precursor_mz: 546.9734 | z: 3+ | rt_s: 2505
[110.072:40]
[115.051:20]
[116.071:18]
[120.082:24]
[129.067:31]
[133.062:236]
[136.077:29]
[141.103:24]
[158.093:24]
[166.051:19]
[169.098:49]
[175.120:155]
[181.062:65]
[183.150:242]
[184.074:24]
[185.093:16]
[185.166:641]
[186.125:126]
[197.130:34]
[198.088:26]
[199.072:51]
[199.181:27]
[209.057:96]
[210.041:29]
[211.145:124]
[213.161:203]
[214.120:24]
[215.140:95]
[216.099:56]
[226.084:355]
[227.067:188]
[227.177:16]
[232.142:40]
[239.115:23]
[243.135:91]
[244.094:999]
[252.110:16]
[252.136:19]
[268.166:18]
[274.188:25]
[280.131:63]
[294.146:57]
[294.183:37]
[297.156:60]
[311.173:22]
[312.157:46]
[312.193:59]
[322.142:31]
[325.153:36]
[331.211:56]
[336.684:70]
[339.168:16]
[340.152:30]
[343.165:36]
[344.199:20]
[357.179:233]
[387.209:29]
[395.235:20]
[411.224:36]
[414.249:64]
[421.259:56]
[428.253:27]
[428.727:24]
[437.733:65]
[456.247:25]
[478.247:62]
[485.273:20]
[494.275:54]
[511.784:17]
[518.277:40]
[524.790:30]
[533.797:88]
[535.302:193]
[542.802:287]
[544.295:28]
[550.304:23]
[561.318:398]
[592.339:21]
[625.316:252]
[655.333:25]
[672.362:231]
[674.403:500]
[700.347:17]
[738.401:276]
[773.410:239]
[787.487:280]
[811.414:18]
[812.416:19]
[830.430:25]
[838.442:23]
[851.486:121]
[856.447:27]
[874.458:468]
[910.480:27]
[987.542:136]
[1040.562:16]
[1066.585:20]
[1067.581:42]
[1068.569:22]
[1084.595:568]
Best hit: VLENVPLTTHNFVR
Confidence: 99%
Modified residues: none | Molecular formula: C74H119N21O21 | Theoretical neutral mass: 1637.8889 Da | From protein: Serine/threonine-protein kinase B-raf (BRAF, P15056) | Residues: 226-239 | Taxon: Homo sapiens | Neutral mass: 1637.898 Da
Identified fragments:
185.166,a2
1084.595,y9
874.458,y7
542.802,y9(2+)
773.410,y6
672.362,y5
213.161,b2
535.302,y4
175.120,y1
987.542,y8
533.797,y9-H2O(2+)
336.684,y5(2+)
437.733,y7(2+)
312.193,PLT internal
421.259,y3
494.275,y8(2+)
518.277,y4-NH3
110.072,imm. H
294.183,PLT-H2O internal
325.153,ENV-H2O internal
343.165,ENV internal
387.209,y6(2+)
544.295,b10-NH3(2+)
856.447,y7-H2O
428.253,a4
274.188,y2
655.333,y5-NH3
456.247,b4
428.727,y7-H2O(2+)
120.082,imm. F
158.093,y1-NH3
550.304,PLTTH internal
311.173,NVP internal
592.339,y10(2+)
485.273,y8-H2O(2+)
1066.585,y9-H2O
Likely also present: DQIIFM[Oxidation]VGR (2+), giving y2 232.142, b2 244.094, y3 331.211, b3 357.179, y4 478.247, y5 625.316, y6 738.401, y7 851.486

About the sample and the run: The biological source of the sample is Homo sapiens. Spectra were acquired by HCD fragmentation.